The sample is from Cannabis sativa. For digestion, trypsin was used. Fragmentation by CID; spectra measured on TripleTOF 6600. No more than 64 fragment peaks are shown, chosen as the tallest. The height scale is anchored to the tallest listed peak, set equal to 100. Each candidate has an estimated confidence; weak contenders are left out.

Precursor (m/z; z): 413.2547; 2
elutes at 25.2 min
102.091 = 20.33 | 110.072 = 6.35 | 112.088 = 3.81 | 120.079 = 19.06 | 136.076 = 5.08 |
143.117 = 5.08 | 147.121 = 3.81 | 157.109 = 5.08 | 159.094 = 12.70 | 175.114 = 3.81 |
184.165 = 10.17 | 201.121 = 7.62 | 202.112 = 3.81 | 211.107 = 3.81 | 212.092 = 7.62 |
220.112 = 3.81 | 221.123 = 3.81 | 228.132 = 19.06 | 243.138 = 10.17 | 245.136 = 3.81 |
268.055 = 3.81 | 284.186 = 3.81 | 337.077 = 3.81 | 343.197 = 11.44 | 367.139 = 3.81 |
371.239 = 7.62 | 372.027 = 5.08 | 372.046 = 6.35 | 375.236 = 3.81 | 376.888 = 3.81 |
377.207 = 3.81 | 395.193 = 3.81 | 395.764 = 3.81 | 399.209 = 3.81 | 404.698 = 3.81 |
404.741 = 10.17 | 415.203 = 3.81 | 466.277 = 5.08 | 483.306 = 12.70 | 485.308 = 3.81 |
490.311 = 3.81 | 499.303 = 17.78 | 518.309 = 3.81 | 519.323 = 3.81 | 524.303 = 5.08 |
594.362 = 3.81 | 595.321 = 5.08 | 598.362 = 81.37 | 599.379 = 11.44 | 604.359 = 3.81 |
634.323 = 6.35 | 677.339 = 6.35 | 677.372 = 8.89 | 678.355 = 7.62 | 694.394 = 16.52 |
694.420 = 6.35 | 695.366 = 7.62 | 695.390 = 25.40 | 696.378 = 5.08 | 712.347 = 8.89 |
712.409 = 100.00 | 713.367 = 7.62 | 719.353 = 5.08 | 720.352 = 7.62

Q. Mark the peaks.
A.
- imm R-NH3, 112.088
- b2-NH3, 211.107
- b2, 228.132
- y3, 343.197
- precursor-NH3^2+, 404.741
- b4-NH3, 466.277
- b4, 483.306
- y4, 499.303
- y5, 598.362
- b6-NH3, 677.372
- b6, 694.394
- y6-NH3, 695.390
- y6, 712.409

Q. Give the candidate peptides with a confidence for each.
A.
#1 LNVRPNI 0.95

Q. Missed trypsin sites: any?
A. No missed sites.